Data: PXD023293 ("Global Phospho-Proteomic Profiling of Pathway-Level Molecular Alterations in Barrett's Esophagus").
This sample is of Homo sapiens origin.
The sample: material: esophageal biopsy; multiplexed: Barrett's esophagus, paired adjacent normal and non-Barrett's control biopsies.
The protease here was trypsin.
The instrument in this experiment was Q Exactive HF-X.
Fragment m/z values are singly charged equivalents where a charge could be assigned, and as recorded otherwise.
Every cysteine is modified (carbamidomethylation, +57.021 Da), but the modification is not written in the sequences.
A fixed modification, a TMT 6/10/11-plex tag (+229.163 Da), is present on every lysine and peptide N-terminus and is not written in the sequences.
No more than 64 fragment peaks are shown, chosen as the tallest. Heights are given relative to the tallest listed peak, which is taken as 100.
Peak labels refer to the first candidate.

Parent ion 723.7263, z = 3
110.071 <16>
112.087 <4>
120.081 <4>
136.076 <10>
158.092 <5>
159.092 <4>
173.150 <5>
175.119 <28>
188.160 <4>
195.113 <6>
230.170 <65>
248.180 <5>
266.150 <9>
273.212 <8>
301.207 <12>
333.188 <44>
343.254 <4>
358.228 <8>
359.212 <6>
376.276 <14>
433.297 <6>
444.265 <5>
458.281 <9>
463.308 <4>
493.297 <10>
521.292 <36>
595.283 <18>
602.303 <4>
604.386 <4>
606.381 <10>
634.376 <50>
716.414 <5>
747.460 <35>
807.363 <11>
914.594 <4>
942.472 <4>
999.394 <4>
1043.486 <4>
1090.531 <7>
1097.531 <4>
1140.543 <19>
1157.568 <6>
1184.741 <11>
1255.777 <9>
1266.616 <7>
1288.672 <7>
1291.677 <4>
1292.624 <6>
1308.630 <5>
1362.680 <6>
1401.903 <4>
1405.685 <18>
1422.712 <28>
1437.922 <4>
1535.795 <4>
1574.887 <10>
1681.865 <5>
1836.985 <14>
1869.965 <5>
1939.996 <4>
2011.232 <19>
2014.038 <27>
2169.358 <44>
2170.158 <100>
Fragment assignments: 175.119 [y1], 333.188 [y3], 595.283 [y5], 807.363 [y7], 1157.568 [y10], 1422.712 [y13], 1535.795 [y14], 301.207 [b1], 358.228 [b2], 521.292 [b3], 634.376 [b4], 747.460 [b5], 1574.887 [b13], 1836.985 [b15], 158.092 [y1-17], 1043.486 [y9-17], 1140.543 [y10-17], 1308.630 [y12-17], 1405.685 [y13-17], 273.212 [a1], 493.297 [a3], 606.381 [a4], 195.113 [int. PP], 266.150 [int. PPA], 112.087 [R-17 immonium], 120.081 [F immonium], 136.076 [Y immonium], 230.170 [tag ion]
Putative peptide: AGYIIPPAPPRPDFDASR 0.99
Precursor mass error: -0.5 ppm
Protein's organism: Homo sapiens
Neutral mass: 2168.157 Da